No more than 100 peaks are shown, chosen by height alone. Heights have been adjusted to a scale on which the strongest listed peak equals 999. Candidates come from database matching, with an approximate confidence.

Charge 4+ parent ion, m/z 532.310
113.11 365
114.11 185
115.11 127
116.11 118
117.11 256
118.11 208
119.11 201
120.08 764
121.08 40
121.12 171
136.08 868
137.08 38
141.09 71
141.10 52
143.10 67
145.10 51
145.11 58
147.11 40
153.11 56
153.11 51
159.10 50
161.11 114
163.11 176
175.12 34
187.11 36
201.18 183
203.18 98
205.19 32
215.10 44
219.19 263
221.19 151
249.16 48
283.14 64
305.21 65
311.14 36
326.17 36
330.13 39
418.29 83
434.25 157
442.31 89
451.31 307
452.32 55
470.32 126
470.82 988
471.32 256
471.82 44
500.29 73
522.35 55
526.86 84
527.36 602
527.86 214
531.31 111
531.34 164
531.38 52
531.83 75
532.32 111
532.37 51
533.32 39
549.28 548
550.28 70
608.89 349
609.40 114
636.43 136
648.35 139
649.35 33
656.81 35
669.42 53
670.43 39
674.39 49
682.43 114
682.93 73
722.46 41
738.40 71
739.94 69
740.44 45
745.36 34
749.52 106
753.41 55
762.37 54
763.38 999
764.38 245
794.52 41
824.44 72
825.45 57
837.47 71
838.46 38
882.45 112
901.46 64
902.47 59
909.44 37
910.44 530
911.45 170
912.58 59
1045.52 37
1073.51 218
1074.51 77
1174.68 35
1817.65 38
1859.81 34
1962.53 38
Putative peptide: (+304.21)-EDVDFYLGK(+304.21)K(+304.21) (confidence 0.99)
Modified residues: an iTRAQ 8-plex tag on the N-terminus, an iTRAQ 8-plex tag on K9 and an iTRAQ 8-plex tag on K10
Molecular formula: C77[13C]21H156N21[15N]3O27
Monoisotopic mass: 2125.2187 Da
Intensity explained: 67%
Bonds covered: 9 of 9
Precursor neutral mass: 2125.211 Da
Peak assignments:
451.31: y1
442.31: y2^2
470.82: y3^2
527.36: y4^2
608.89: y5^2
682.43: y6^2
739.94: y7^2
434.25: b1
549.28: b2
648.35: b3
763.38: b4
910.44: b5
1073.51: b6
745.36: b4-H2O
882.45: a5
1045.52: a6
187.11: DV-CO internal
215.10: DV internal
283.14: FY-CO internal
311.14: FY internal
330.13: DVD internal
136.08: immonium Y
305.21: cleaved tag
113.11: reporter ion
114.11: reporter ion
115.11: reporter ion
116.11: reporter ion
117.11: reporter ion
118.11: reporter ion
119.11: reporter ion
121.12: reporter ion
137.08: immonium Y isotope
452.32: y1 isotope
471.32: y3^2 isotope
471.82: y3^2 2nd isotope
527.86: y4^2 isotope
550.28: b2 isotope
609.40: y5^2 isotope
649.35: b3 isotope
682.93: y6^2 isotope
740.44: y7^2 isotope
764.38: b4 isotope
911.45: b5 isotope
1074.51: b6 isotope

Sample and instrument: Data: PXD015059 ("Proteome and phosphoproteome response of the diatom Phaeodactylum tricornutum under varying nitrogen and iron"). Species: Phaeodactylum tricornutum. Experimental condition: material: cells; fraction: fraction 4. Data were collected on LTQ Orbitrap Velos.